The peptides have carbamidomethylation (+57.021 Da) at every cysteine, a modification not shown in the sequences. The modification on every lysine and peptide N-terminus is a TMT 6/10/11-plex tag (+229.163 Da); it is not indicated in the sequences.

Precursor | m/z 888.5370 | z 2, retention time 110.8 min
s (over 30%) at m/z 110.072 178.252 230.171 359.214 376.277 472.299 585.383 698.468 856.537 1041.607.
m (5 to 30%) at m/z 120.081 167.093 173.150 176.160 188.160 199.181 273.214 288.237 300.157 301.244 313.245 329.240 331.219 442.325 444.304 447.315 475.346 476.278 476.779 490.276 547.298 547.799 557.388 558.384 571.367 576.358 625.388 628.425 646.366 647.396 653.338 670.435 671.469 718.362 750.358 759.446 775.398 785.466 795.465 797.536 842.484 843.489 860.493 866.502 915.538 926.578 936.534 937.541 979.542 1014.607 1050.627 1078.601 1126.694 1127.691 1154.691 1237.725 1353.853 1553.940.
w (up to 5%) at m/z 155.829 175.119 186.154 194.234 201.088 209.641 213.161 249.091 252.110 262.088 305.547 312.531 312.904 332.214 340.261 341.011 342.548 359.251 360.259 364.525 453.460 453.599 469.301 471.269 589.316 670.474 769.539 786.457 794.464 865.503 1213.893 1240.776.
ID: ELILVEDIM[Oxidation]VK 99%
Modified residues: oxidation on M9
Elemental formula: C75[13C]8H144N14[15N]2O23S
Calculated monoisotopic mass: 1775.0520 Da
Matched intensity: 62%
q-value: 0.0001
Protein: Putative signal transduction protein with CBS and DRTGG domains (Dhaf_2409, B8FTK3)
Position in protein: 188-198
Species: Desulfitobacterium hafniense
Measured neutral mass: 1775.059 Da
Order not fixed by the main ion series: none
Fragment ions: [(213.161, "internal LV"), (230.171, "tag ion"), (331.219, "a1"), (340.261, "internal LIL"), (359.214, "b1"), (359.251, "y1-NH3"), (376.277, "y1"), (444.304, "a2"), (472.299, "b2"), (475.346, "y2"), (490.276, "y6++"), (557.388, "a3"), (558.384, "y3-CH4SO"), (585.383, "b3"), (670.474, "a4"), (671.469, "y4-CH4SO"), (698.468, "b4"), (769.539, "a5"), (797.536, "b5"), (856.537, "p-CH4SO++"), (915.538, "y6-CH4SO"), (926.578, "b6"), (979.542, "y6"), (1014.607, "y7-CH4SO"), (1041.607, "b7"), (1078.601, "y7"), (1126.694, "a8"), (1127.691, "y8-CH4SO"), (1154.691, "b8"), (1237.725, "b9-CH4SO"), (1240.776, "y9-CH4SO"), (1353.853, "y10-CH4SO")]

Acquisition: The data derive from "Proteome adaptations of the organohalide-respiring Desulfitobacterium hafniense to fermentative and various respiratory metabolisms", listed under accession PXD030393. Species: Desulfitobacterium hafniense DCB-2. Peptides were generated by digestion with trypsin. Acquisition: HCD on Orbitrap Fusion Lumos.